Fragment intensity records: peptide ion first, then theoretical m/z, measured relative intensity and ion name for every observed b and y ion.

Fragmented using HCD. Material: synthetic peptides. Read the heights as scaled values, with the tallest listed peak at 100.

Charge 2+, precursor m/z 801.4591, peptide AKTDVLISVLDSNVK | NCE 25
200.139 38 b2
301.187 8 b3
416.214 23 b4
447.256 23 y4
515.282 38 b5
562.283 15 y5
628.366 46 b6
675.367 23 y6
741.451 54 b7
765.940 15 y14^2
774.436 23 y7
828.483 8 b8
861.468 100 y8
927.551 8 b9
974.552 77 y9
1040.635 8 b10
1087.636 69 y10
1155.662 15 b11
1186.704 15 y11
1301.731 15 y12
1402.779 54 y13

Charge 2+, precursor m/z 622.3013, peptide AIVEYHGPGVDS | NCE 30
106.050 14 y1
185.128 93 b2
221.077 47 y2
284.197 19 b3
413.239 5 b4
474.219 7 y5
530.241 13 y10^2
531.241 27 y6
668.300 27 y7
713.362 8 b6
770.383 7 b7
831.363 39 y8
924.457 11 b9
960.406 53 y9
1023.526 19 b10
1059.474 100 y10
1138.553 5 b11

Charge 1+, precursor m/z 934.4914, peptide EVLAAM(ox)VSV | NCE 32
205.118 10 y2
229.118 58 b2
304.187 11 y3
342.202 66 b3
413.239 64 b4
451.222 35 y4
484.277 100 b5
593.296 6 y6
631.312 98 b6
706.380 9 y7
730.380 24 b7
817.412 5 b8

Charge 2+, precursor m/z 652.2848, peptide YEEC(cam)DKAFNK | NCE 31
147.113 28 y1
261.156 38 y2
293.113 86 b2
408.224 18 y3
422.156 19 b3
441.711 14 y7^2
479.261 26 y4
506.232 42 y8^2
570.753 45 y9^2
582.186 3 b4
607.356 22 y5
697.213 9 b5
722.383 25 y6
825.308 3 b6
882.414 48 y7
896.345 18 b7
1011.456 100 y8
1043.414 19 b8
1140.499 24 y9
1157.457 10 b9

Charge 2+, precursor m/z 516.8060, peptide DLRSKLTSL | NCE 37
132.102 45 y1
219.134 100 y2
229.118 9 b2
300.677 3 b5^2
320.182 14 y3
357.219 23 b6^2
385.219 28 b3
402.751 16 y7^2
407.743 21 b7^2
451.259 18 b8^2
459.293 37 y8^2
472.251 16 b4
600.346 92 b5
648.393 5 y6
713.430 52 b6
804.494 8 y7
814.478 20 b7
901.510 6 b8

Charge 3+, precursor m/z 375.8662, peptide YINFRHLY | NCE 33
182.081 53 y1
295.165 28 y2
368.200 5 y5^2
391.198 3 b3
416.217 7 b6^2
425.222 29 y6^2
432.224 13 y3
538.266 28 b4
588.325 22 y4
694.367 13 b5
735.394 55 y5
831.426 14 b6
849.437 100 y6

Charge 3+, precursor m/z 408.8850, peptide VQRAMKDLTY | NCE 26
182.081 100 y1
192.621 2 b3^2
228.134 8 b2
283.129 16 y2
357.708 2 b6^2
384.235 5 b3
415.221 19 b7^2
455.272 3 b4
471.763 22 b8^2
499.260 21 y8^2
522.287 41 b9^2
563.290 100 y9^2
586.313 28 b5
639.335 5 y5
714.408 8 b6
770.375 2 y6
829.435 8 b7
942.519 2 b8

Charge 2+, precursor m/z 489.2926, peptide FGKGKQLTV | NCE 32
118.086 35 y1
205.097 19 b2
219.134 100 y2
323.687 14 b6^2
333.192 10 b3
380.229 37 b7^2
387.248 38 y7^2
390.214 9 b4
415.758 62 y8^2
430.753 48 b8^2
460.277 5 y4
518.309 22 b5
645.393 59 y6
646.367 43 b6
759.451 53 b7
773.488 22 y7
830.509 39 y8
860.499 14 b8

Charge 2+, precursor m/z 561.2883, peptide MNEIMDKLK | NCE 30
147.113 58 y1
246.091 75 b2
260.197 17 y2
375.133 67 b3
388.292 27 y3
488.236 13 b8^2
495.768 47 y8^2
503.319 25 y4
634.359 100 y5
747.443 78 y6
876.486 80 y7
975.464 11 b8
990.529 64 y8

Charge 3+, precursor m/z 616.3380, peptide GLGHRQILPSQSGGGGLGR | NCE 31
171.113 7 b2
175.119 10 y1
228.134 3 b3
232.140 4 y2
261.151 1 b5^2
287.159 1 y7^2
325.180 33 b6^2
330.675 2 y8^2
345.224 2 y3
365.193 3 b4
381.722 92 b7^2
394.704 5 y9^2
402.246 5 y4
438.264 78 b8^2
459.267 8 y5
486.746 58 y11^2
516.289 23 y6
521.294 11 b5
530.307 8 b10^2
543.289 10 y12^2
573.310 65 y7
594.336 10 b11^2
637.852 7 b12^2
649.353 12 b6
660.342 99 y8
666.363 2 b13^2
694.873 2 b14^2
741.910 8 y15^2
762.437 35 b7
788.401 26 y9
810.440 5 y16^2
838.951 16 y17^2
875.521 88 b8
972.486 100 y11
1059.606 6 b10
1085.570 6 y12
1187.664 3 b11

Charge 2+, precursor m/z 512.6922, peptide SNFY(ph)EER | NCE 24
175.119 10 y1
202.082 56 b2
304.162 15 y2
349.151 8 b3
412.155 48 y5^2
433.204 27 y3
469.176 14 y6^2
592.180 2 b4
676.234 61 y4
721.223 1 b5
823.302 100 y5
937.345 2 y6

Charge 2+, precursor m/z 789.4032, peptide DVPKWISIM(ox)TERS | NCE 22
215.103 2 b2
262.151 1 y2
440.250 1 b4
492.241 1 y4
626.330 5 b5
639.277 2 y5
682.356 100 y11^2
731.890 17 y12^2
736.882 4 b12^2
739.414 4 b6
752.361 2 y6
839.393 10 y7
952.477 10 y8
1138.556 12 y9
1266.651 1 y10
1363.704 2 y11

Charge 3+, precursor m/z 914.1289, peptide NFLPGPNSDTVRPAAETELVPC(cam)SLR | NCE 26
262.119 22 b2
375.203 32 b3
632.318 7 y5
731.387 1 y6
844.471 1 y7
899.978 4 y16^2
957.491 1 y17^2
1001.007 2 y18^2
1058.029 1 y19^2
1106.555 5 y20^2
1135.066 7 y21^2
1183.592 100 y22^2
1240.134 4 y23^2

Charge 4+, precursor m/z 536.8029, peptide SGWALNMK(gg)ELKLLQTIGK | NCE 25
145.061 32 b2
147.113 13 y1
204.134 9 y2
331.140 35 b3
402.177 17 b4
418.266 11 y4
462.289 12 y11^3
505.969 20 y12^3
507.340 17 y9^2
543.983 23 y13^3
546.325 18 y5
571.861 32 y10^2
581.678 35 y14^3
605.357 83 y15^3
659.409 12 y6
667.384 100 y16^3
686.391 29 y17^3
692.930 27 y11^2
758.450 21 y12^2
772.493 18 y7
815.471 58 y13^2
872.013 32 y14^2
907.532 36 y15^2